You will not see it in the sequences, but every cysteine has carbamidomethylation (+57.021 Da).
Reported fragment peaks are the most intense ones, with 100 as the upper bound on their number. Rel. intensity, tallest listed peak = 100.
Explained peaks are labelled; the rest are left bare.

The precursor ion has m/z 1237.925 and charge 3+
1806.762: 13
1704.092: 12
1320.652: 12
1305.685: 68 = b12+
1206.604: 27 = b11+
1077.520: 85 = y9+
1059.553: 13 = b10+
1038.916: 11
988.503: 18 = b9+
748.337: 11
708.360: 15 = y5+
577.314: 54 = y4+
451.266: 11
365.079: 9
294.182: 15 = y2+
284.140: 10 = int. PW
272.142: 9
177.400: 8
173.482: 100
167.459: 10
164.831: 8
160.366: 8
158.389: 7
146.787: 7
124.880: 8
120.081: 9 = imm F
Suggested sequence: KIGYNPDTVAFVPISGWNGDNM(ox)LEPSANMPWFK (probable, 90%)
Calculated monoisotopic mass: 3710.7538 Da; Explained intensity: 56%; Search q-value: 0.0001; Stretches of unproven order: K1-V9, P13-E24, P25-N28, P30-W31, F32-K33

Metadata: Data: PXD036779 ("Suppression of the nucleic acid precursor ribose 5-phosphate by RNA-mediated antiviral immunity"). Taxonomy: Homo sapiens. The study asks how the antiviral kinase PKR changes host glucose metabolism, and proposes that it phosphorylates and inhibits ribose 5-phosphate isomerase A (RPIA). In this proteomics part, split-Venus-tagged RPIA was co-expressed in PKR-suppressed HEK293 cells with either wild-type PKR or kinase-dead PKR (K296R). Complexes were captured by GFP-Trap to map phosphorylated residues. Conditions of this sample: strain: HEK293 (PKR suppressed); material: cells; time: 48 h after transfection; extract: GFP-Trap pull-down, tryptic digest. Proteins were cut into peptides with trypsin. Analysis was carried out on Orbitrap Fusion.